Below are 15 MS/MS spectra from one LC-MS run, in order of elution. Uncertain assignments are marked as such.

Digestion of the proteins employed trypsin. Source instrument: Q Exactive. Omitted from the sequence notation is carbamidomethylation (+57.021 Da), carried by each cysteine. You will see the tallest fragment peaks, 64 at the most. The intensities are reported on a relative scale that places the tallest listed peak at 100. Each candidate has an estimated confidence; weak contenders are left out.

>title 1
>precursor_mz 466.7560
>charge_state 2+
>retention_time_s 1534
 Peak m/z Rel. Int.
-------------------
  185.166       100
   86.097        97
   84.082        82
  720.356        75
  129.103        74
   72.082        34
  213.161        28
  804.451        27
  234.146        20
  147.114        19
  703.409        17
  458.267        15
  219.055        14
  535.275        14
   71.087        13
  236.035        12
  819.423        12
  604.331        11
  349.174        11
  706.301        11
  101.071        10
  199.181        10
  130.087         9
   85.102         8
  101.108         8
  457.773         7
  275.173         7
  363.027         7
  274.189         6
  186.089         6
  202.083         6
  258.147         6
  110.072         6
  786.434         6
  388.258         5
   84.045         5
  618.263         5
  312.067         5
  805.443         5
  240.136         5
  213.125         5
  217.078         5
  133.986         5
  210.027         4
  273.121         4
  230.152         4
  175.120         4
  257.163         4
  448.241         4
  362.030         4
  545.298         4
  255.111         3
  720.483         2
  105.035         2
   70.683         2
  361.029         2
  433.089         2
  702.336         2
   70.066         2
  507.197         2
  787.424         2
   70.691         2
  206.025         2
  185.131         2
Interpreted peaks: [(72.082, "V immonium"), (84.045, "Q-17 immonium"), (84.082, "K-17 immonium"), (86.097, "L/I immonium"), (101.071, "Q immonium"), (101.108, "K immonium"), (129.103, "y1-18"), (130.087, "y1-17"), (147.114, "y1"), (185.166, "a2"), (186.089, "int GQ"), (213.161, "b2"), (234.146, "y2"), (255.111, "int GQS-18"), (273.121, "int GQS"), (349.174, "y3"), (448.241, "y4"), (535.275, "y5"), (720.356, "y7"), (819.423, "y8")]
Peptide call: LVGQSVDSK [firm]
Further peaks fit a co-eluting peptide: KTVSELQK [z=2] - b2 230.152, y2 275.173, y3 388.258, b5 545.298, y5 604.331, b7 786.434, y7 804.451

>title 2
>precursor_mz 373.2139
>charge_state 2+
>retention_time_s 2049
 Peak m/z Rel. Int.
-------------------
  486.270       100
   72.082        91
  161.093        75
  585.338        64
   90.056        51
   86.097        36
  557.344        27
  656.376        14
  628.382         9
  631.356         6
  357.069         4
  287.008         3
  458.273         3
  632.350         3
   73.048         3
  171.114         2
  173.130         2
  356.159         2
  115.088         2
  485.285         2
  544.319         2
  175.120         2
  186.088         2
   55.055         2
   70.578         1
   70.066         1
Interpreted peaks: [(72.082, "V immonium"), (86.097, "L/I immonium"), (90.056, "y1"), (161.093, "y2"), (557.344, "a5"), (585.338, "b5"), (628.382, "a6"), (656.376, "b6")]
Peptide call: RLVESAA [tentative]

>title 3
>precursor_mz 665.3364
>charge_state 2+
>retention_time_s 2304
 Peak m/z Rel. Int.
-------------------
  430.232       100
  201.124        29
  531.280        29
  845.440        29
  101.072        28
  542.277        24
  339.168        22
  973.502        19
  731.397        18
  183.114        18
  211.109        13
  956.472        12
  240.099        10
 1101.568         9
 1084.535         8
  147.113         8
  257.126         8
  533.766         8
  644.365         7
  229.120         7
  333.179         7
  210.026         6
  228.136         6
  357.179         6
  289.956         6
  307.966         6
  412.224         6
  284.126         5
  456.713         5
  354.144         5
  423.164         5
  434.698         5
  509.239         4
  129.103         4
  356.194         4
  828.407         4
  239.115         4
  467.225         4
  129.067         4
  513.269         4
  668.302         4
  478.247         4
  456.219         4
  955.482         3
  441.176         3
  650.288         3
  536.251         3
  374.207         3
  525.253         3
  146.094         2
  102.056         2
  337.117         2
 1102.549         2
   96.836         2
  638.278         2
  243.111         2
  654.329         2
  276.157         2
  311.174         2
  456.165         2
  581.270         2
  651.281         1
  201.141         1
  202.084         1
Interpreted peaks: [(101.072, "Q immonium"), (102.056, "a1"), (129.103, "y1-18"), (147.113, "y1"), (201.124, "a2"), (202.084, "int NS"), (211.109, "b2-18"), (228.136, "int VQ"), (229.120, "b2"), (243.111, "int QN"), (257.126, "int QQ"), (276.157, "y2"), (284.126, "int PGE"), (333.179, "y3"), (339.168, "b3-18"), (356.194, "int VQQ"), (357.179, "b3"), (412.224, "y4-18"), (430.232, "y4"), (467.225, "b4-18"), (478.247, "y9-18(2+)"), (513.269, "y5-18"), (531.280, "y5"), (542.277, "y10-18(2+)"), (581.270, "b5-18"), (644.365, "y6"), (668.302, "b6-18"), (731.397, "y7"), (828.407, "y8-17"), (845.440, "y8"), (955.482, "y9-18"), (956.472, "y9-17"), (973.502, "y9"), (1084.535, "y10-17"), (1101.568, "y10")]
Peptide call: EVQQNSLTPGEK [firm]

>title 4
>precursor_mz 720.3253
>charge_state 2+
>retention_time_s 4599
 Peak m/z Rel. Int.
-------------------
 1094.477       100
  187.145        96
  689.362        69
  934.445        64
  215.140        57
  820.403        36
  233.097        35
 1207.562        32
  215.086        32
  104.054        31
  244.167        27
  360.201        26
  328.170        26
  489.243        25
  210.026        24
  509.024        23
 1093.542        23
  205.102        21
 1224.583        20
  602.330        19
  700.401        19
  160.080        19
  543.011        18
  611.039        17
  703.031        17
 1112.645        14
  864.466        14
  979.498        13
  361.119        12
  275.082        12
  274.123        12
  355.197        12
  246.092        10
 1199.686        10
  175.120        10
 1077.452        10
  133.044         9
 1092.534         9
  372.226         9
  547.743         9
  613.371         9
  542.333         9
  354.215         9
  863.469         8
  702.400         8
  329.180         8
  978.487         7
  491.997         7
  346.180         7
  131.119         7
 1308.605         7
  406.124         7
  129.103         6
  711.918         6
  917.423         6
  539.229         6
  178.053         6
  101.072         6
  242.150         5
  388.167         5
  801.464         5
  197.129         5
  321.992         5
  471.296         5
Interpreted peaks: [(104.054, "M immonium"), (133.044, "C(cam) immonium"), (175.120, "y1"), (205.102, "a2"), (215.086, "b2-18"), (233.097, "b2"), (246.092, "int NM"), (274.123, "int IC"), (275.082, "int CN"), (328.170, "b3-18"), (346.180, "b3"), (360.201, "y4"), (388.167, "int ICN"), (406.124, "int CNM"), (489.243, "y5"), (539.229, "y10-17(2+)"), (547.743, "y10(2+)"), (602.330, "y6"), (689.362, "y7"), (820.403, "y8"), (917.423, "y9-17"), (934.445, "y9"), (1077.452, "y10-17"), (1094.477, "y10"), (1207.562, "y11"), (1308.605, "y12")]
Peptide call: MTICNMSIEGGAR [firm]
Further peaks fit a co-eluting peptide: TLMNDYSAAVQPK [z=2] - b2 215.140, y2 244.167, y3 372.226, y4 471.296, y5 542.333, y6 613.371, y7 700.401, y8 863.469, y10 1092.534

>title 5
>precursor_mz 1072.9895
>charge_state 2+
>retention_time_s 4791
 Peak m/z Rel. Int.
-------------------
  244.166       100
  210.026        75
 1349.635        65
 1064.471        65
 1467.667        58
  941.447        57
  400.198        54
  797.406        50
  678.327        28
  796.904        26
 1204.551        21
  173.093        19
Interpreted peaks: [(400.198, "b4"), (678.327, "y6"), (941.447, "b10"), (1064.471, "parent-17(2+)"), (1204.551, "y10"), (1467.667, "b14")]
Peptide call: RGADQIGGADYTFDCTGNVK [tentative]

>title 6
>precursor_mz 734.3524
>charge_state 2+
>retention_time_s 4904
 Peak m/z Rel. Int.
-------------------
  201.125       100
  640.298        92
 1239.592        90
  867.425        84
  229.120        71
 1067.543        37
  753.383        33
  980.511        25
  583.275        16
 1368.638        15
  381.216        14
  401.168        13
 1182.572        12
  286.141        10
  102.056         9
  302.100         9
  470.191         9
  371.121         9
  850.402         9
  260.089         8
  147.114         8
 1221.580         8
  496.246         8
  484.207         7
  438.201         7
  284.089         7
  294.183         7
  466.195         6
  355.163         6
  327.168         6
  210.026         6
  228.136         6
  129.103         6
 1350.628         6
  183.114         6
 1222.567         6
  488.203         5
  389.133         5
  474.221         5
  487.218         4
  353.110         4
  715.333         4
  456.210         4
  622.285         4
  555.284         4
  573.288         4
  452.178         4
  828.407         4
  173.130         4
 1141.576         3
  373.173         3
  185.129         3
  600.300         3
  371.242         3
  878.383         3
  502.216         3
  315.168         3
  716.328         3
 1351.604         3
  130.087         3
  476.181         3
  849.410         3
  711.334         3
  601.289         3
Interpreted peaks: [(102.056, "E immonium"), (129.103, "y1-18"), (130.087, "y1-17"), (147.114, "y1"), (201.125, "a2"), (228.136, "int IN"), (229.120, "b2"), (260.089, "int GDS"), (284.089, "int EGD-18"), (286.141, "b3"), (294.183, "y2"), (302.100, "int EGD"), (315.168, "int SIN"), (373.173, "a4"), (381.216, "y3"), (389.133, "int EGDS"), (401.168, "b4"), (470.191, "b5-18"), (488.203, "b5"), (496.246, "y4"), (573.288, "a6"), (583.275, "y5"), (601.289, "b6"), (622.285, "y6-18"), (640.298, "y6"), (715.333, "b7"), (753.383, "y7"), (828.407, "b8"), (849.410, "y8-18"), (850.402, "y8-17"), (867.425, "y8"), (980.511, "y9"), (1067.543, "y10"), (1182.572, "y11"), (1221.580, "y12-18"), (1222.567, "y12-17"), (1239.592, "y12"), (1350.628, "y13-18"), (1351.604, "y13-17"), (1368.638, "y13")]
Peptide call: VEGDSINIGSDSFK [firm]

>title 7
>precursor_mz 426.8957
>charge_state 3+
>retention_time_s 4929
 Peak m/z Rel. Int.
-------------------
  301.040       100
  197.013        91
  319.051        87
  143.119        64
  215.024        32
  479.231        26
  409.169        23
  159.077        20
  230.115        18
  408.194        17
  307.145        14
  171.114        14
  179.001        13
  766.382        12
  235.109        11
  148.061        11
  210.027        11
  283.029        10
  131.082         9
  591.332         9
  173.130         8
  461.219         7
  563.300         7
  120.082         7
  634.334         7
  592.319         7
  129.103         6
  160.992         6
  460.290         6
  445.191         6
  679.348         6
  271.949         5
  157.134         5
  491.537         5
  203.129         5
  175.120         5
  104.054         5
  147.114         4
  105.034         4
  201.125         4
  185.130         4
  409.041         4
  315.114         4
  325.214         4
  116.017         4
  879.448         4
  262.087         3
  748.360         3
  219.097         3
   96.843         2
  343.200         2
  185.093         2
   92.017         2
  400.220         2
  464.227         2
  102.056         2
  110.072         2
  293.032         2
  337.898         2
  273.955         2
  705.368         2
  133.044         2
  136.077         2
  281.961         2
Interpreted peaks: [(129.103, "y1-18"), (133.044, "C(cam) immonium"), (143.119, "a2"), (147.114, "y1"), (171.114, "b2"), (230.115, "int SAA"), (307.145, "y2"), (343.200, "int ISAA"), (400.220, "b5"), (408.194, "y3"), (461.219, "y4-18"), (479.231, "y4"), (592.319, "y5"), (679.348, "y6"), (766.382, "y7")]
Peptide call: GISAALSSIATCK [firm]

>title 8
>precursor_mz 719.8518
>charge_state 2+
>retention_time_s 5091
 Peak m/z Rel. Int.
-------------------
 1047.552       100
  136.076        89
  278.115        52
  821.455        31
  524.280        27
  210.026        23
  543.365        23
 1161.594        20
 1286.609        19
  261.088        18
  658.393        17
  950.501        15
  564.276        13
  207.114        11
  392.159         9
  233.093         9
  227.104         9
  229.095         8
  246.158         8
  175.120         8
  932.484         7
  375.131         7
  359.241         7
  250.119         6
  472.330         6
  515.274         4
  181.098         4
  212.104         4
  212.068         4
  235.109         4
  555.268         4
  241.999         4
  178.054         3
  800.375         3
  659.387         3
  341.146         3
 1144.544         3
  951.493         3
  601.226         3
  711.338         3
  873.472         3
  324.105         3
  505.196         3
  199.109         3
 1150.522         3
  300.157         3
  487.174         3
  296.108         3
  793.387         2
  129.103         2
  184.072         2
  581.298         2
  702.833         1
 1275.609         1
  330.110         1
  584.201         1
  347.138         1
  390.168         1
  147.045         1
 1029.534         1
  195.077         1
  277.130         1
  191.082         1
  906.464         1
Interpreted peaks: [(136.076, "Y immonium"), (175.120, "y1"), (199.109, "int PE-28"), (212.104, "int NP"), (227.104, "int PE"), (229.095, "int NN"), (246.158, "y2"), (250.119, "a2"), (261.088, "b2-17"), (278.115, "b2"), (300.157, "int DAL"), (341.146, "int NPE"), (359.241, "y3"), (375.131, "b3-17"), (390.168, "int PEY"), (392.159, "b3"), (472.330, "y4"), (505.196, "int PEYD"), (515.274, "y9-18(2+)"), (524.280, "y9(2+)"), (543.365, "y5"), (581.298, "y10(2+)"), (601.226, "b5-17"), (658.393, "y6"), (711.338, "parent-17(2+)"), (821.455, "y7"), (932.484, "y8-18"), (950.501, "y8"), (1029.534, "y9-18"), (1047.552, "y9"), (1161.594, "y10")]
Peptide call: YNNPEYDALLAR [firm]

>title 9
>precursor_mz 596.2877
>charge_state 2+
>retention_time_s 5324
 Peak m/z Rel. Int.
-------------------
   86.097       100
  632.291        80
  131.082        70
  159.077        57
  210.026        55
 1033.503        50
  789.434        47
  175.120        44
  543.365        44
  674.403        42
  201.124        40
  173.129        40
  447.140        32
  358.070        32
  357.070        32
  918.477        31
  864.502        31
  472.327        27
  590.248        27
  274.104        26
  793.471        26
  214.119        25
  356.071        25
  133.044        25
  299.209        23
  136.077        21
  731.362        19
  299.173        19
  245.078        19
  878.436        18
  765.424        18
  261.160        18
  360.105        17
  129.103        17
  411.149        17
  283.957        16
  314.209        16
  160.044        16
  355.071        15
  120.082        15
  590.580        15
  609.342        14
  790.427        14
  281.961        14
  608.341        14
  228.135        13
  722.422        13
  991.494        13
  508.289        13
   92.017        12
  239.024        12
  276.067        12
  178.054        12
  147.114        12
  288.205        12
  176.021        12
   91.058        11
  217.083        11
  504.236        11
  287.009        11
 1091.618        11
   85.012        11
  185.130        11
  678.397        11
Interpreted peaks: [(86.097, "L/I immonium"), (131.082, "a2"), (159.077, "b2"), (175.120, "y1"), (274.104, "b3"), (288.205, "y2"), (360.105, "int DED"), (472.327, "y4"), (543.365, "y5"), (674.403, "y6"), (789.434, "y7"), (918.477, "y8"), (1033.503, "y9")]
Peptide call: SADEDMAAILR [firm]

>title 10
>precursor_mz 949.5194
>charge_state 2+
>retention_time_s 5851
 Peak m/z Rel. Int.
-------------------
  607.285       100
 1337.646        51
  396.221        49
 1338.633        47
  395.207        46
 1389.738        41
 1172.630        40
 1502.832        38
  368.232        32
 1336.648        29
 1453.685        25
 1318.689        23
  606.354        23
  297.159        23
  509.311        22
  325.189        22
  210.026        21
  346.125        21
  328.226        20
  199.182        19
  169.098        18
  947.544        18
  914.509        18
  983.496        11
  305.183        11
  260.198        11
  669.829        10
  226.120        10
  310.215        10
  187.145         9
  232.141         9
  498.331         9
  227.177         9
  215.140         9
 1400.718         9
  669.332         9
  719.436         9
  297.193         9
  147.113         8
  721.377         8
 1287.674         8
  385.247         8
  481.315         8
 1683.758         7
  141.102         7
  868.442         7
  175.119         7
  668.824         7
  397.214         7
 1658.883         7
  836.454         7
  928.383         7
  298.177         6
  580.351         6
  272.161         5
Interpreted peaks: [(141.102, "a2"), (147.113, "y1"), (169.098, "b2"), (226.120, "int PAG"), (272.161, "int LSA"), (297.159, "b4"), (305.183, "y3"), (325.189, "int PAGV"), (368.232, "a5"), (396.221, "b5"), (481.315, "a6"), (509.311, "b6"), (580.351, "b7"), (606.354, "y6"), (719.436, "y7"), (947.544, "y9"), (1318.689, "y12"), (1389.738, "y13"), (1502.832, "y14"), (1658.883, "y16")]
Peptide call: APAGVIADQQEVITSLSAK [firm]

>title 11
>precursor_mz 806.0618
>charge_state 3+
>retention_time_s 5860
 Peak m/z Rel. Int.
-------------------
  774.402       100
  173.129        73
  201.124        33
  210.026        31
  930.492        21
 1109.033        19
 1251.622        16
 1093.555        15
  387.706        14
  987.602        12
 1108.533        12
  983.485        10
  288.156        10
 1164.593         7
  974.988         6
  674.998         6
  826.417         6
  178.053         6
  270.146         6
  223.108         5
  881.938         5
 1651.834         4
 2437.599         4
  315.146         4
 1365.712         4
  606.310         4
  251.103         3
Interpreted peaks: [(173.129, "a2"), (201.124, "b2"), (223.108, "int SY-28"), (251.103, "int SY"), (270.146, "b3-18"), (288.156, "b3"), (315.146, "int WQ"), (387.706, "y7(2+)"), (606.310, "y5"), (774.402, "y7"), (826.417, "y16(2+)"), (881.938, "y17-17(2+)"), (930.492, "y9"), (983.485, "y18(2+)"), (1093.555, "y10"), (1108.533, "y20(2+)"), (1109.033, "y20(2+)+i"), (1164.593, "y11"), (1251.622, "y12"), (1651.834, "y16")]
Peptide call: TVSYWQGTELSAYGVPASDKEK [good]

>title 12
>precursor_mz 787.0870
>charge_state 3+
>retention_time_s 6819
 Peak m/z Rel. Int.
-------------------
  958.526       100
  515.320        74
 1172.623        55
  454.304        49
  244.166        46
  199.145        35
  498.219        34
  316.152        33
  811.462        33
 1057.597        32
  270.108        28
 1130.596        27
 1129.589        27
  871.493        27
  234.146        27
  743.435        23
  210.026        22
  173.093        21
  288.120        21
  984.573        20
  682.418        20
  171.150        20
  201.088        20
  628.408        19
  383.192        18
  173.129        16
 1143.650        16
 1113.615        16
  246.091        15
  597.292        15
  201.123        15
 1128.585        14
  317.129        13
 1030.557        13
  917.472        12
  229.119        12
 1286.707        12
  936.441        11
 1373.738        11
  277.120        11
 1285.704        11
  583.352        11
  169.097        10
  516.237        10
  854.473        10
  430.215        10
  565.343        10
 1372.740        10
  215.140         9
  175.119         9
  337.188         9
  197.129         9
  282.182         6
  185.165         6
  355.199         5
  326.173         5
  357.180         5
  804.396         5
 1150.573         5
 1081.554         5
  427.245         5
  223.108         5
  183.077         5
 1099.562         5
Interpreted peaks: [(171.150, "a2"), (199.145, "b2"), (201.123, "y4-17(2+)"), (234.146, "y2"), (282.182, "int IPA"), (326.173, "int DIP"), (357.180, "int IQD"), (427.245, "y8-18(2+)"), (515.320, "y5"), (628.408, "y6"), (743.435, "y7"), (854.473, "y8-17"), (871.493, "y8"), (984.573, "y9"), (1081.554, "b11-18"), (1099.562, "b11"), (1113.615, "y10"), (1130.596, "y21(2+)")]
Peptide call: VVLTESPASNTFEIQDIPAISK [good]

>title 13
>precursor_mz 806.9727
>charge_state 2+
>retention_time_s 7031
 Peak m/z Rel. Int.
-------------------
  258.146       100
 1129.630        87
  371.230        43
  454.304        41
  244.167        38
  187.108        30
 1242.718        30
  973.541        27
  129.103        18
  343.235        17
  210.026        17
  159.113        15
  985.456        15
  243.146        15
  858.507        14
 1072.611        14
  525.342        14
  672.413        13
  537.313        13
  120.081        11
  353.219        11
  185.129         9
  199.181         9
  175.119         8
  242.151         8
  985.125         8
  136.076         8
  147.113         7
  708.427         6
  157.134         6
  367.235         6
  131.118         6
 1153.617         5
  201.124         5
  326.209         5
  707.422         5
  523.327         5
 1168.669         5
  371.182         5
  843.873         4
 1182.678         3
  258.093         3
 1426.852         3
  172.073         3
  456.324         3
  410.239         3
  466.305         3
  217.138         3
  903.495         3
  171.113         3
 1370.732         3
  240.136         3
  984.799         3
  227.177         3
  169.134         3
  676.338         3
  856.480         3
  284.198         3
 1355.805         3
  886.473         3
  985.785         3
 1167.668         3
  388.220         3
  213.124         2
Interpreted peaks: [(120.081, "F immonium"), (129.103, "y1-18"), (147.113, "y1"), (157.134, "int AL-28"), (159.113, "a2"), (171.113, "int VA"), (185.129, "int AL"), (187.108, "b2"), (199.181, "int LI-28"), (227.177, "int LI"), (240.136, "b3-18"), (244.167, "y2"), (258.146, "b3"), (284.198, "int VAL"), (343.235, "a4"), (353.219, "b4-18"), (371.230, "b4"), (454.304, "y4"), (466.305, "b5-18"), (523.327, "b6-18"), (525.342, "y5"), (672.413, "y6"), (858.507, "y8"), (973.541, "y9"), (1072.611, "y10"), (1129.630, "y11"), (1242.718, "y12"), (1355.805, "y13")]
Peptide call: SVALIGVDSVFAPLPK [firm]

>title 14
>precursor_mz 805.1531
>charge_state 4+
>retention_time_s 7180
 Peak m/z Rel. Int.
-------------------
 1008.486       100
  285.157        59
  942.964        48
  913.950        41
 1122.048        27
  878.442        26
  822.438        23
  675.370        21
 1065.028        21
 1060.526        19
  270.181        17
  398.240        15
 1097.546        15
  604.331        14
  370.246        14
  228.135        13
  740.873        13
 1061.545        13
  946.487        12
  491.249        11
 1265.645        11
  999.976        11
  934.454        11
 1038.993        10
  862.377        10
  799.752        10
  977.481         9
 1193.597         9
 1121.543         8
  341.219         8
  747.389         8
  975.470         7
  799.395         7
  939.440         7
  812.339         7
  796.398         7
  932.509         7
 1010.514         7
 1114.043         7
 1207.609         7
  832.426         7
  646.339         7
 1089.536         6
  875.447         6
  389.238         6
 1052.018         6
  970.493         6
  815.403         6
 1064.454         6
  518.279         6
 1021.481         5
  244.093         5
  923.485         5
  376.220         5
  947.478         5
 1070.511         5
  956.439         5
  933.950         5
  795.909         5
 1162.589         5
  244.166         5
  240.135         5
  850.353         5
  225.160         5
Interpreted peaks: [(270.181, "b3"), (341.219, "b4"), (376.220, "y3"), (491.249, "y4"), (604.331, "y5"), (675.370, "y6"), (815.403, "b8-17"), (822.438, "y7"), (832.426, "b8"), (923.485, "y8"), (1010.514, "y9"), (1038.993, "y19(2+)"), (1052.018, "b20-18(2+)"), (1097.546, "y10"), (1193.597, "y22(2+)"), (1265.645, "y12")]
Peptide call: GVLAFTNEPLVSIDMNHNPASSTFALDQTK [good]

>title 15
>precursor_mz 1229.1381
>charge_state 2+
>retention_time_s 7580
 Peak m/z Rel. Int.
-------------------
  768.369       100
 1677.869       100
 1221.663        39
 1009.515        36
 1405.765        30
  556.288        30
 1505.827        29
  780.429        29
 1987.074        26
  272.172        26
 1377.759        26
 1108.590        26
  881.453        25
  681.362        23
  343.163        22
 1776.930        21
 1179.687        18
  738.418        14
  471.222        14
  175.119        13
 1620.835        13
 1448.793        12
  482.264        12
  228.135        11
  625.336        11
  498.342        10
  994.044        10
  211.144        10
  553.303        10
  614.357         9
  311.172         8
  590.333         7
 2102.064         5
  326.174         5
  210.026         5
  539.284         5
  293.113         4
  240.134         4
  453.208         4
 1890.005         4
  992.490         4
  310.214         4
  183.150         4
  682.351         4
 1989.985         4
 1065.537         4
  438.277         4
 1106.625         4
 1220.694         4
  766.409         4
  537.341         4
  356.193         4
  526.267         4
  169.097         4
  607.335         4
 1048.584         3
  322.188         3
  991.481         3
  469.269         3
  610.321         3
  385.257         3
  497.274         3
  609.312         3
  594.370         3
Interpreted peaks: [(175.119, "y1"), (183.150, "int PL-28"), (211.144, "int PL"), (228.135, "b3"), (310.214, "int PLV"), (322.188, "y2"), (326.174, "int DPL"), (343.163, "int VGAD"), (356.193, "b5"), (453.208, "b6-18"), (471.222, "b6"), (482.264, "int PLVGD"), (539.284, "int PLVGDG"), (556.288, "y4"), (681.362, "b8"), (768.369, "y6"), (780.429, "b9"), (881.453, "y7"), (991.481, "b12-18"), (992.490, "y8-17"), (994.044, "y19(2+)"), (1009.515, "y8"), (1108.590, "y9"), (1221.663, "y10"), (1377.759, "y12"), (1448.793, "b17"), (1505.827, "y14"), (1620.835, "y15"), (1677.869, "y16"), (1776.930, "y17"), (1890.005, "y18"), (1987.074, "y19"), (2102.064, "y20")]
Peptide call: GAVGADPLVGDGAGVLVQIPDSFFR [firm]